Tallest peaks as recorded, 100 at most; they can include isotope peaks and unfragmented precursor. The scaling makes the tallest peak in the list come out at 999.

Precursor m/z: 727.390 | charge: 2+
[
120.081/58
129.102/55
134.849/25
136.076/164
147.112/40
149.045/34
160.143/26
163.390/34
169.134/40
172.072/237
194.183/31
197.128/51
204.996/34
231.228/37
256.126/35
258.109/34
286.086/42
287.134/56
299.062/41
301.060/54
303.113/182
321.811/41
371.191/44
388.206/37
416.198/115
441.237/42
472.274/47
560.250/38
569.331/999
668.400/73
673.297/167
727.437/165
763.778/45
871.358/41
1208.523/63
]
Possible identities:
* [Carbamyl]-QMLQELVPPVEK - 90%
Chemical formula: C64H108N16O20S | Precursor neutral mass: 1452.765 Da | Order taken from the database: Q4-E5, P9-E11
Assigned peaks: 147.112: y1 +K | 472.274: y4 +PVE | 569.331: y5 +P | 668.400: y6 +V | 172.072: b1 +[Carbamyl]-Q | 303.113: b2 +M | 416.198: b3 +L | 673.297: b5 +QE | 129.102: y1-H2O | 286.086: b2-NH3 | 388.206: a3 | 169.134: internal VP-CO | 197.128: internal VP | 258.109: internal QE | 371.191: internal LQE

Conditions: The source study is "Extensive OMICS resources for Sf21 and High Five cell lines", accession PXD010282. The study covers Spodoptera frugiperda and Trichoplusia ni. Sample details: strain: High Five; material: cells; extract: tryptic peptides, high pH reversed-phase prefractionated; method: MaxQuant Andromeda peak list, HCD FTMS. Proteolytic enzyme: trypsin. Fragments with a clear isotope pattern were recalculated as singly charged ions.